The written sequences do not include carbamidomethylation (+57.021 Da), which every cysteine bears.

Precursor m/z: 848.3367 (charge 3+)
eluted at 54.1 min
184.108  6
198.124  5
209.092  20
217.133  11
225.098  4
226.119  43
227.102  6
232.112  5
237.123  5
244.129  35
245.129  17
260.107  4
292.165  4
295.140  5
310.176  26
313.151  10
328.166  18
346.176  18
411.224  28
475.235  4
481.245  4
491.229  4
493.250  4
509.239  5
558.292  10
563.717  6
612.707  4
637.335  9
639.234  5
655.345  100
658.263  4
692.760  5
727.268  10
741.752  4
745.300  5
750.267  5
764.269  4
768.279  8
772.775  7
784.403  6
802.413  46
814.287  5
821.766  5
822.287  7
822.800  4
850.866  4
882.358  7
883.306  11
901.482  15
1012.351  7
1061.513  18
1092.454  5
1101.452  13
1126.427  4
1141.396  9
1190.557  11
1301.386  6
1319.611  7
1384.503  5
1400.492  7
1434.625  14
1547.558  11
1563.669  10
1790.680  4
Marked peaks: y2 (310.176), y3 (411.224), y4 (558.292), y5 (655.345), y6 (802.413), y7 (901.482), y8 (1061.513), y9 (1190.557), y11 (1434.625), y12 (1563.669), y13^2+ (850.866), b2 (244.129), b10^2+ (612.707), b12^2+ (741.752), b13^2+ (821.766), y2-H2O (292.165), y5-H2O (637.335), y6-H2O (784.403), y18-H3PO4^2+ (1101.452), b2-H2O (226.119), b2-NH3 (227.102), b3-H3PO4 (313.151), b6-H3PO4 (658.263), b7-H3PO4 (745.300), b8-H3PO4 (882.358), b10-H3PO4 (1126.427), b10-H3PO4^2+ (563.717), b12-H3PO4 (1384.503), b12-H3PO4^2+ (692.760), b13-H3PO4^2+ (772.775), b15-H3PO4 (1790.680), internal FP-CO (217.133), internal SH (225.098), internal CV-CO (232.112), internal FP (245.129), internal CV (260.107), internal PFT-H2O (328.166), internal PFT (346.176), internal PFTY (509.239)
Best match: DKS[Phospho]SEESHEDEECVFPFTYK
Assignment confidence: 50%
Next best: DKSS[Phospho]EESHEDEECVFPFTYK (prob. 30%); DKSSEES[Phospho]HEDEECVFPFTYK (prob. 15%)
Same sequence; the site is what is uncertain.
Observed mass: 2541.988 Da

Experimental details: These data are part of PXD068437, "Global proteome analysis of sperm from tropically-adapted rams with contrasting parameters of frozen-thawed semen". Organism of origin: Ovis aries. Proteins were subjected to digestion with trypsin. MS used: Q Exactive Plus.